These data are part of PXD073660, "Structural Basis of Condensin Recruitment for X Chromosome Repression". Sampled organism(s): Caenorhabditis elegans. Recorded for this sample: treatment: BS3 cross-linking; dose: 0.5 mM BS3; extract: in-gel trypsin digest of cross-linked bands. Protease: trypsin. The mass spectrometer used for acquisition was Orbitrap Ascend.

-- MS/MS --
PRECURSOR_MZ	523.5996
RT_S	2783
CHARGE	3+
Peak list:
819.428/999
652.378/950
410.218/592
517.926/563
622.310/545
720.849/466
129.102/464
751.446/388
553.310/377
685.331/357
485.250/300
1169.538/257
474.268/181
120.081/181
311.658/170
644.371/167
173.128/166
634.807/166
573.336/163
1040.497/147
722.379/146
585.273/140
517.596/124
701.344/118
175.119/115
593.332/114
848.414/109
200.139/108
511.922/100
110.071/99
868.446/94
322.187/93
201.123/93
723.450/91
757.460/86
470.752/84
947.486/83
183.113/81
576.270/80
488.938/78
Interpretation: KATVED[+57.0215]FVHYFR, strong
Mods: carbamidomethylation on D6
Formula: C73H105N19O20
Precursor error: -0.9 ppm
Share of listed intensity explained: 48%
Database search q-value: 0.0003
Protein's organism: Caenorhabditis elegans
Measured neutral mass: 1567.777 Da
Fragment annotation:
517.93: p-NH3³⁺
622.31: y4
720.85: y11²⁺
685.33: y10²⁺
485.25: y3
1169.54: y8
120.08: imm. F
311.66: y4²⁺
173.13: int. TV-CO
634.81: y9²⁺
1040.50: y7
585.27: y8²⁺
517.60: p-H2O³⁺
701.34: b6
175.12: y1
848.41: b7
200.14: b2
110.07: imm. H
868.45: y6
322.19: y2
201.12: int. TV
947.49: b8
183.11: b2-NH3
576.27: y8-H2O²⁺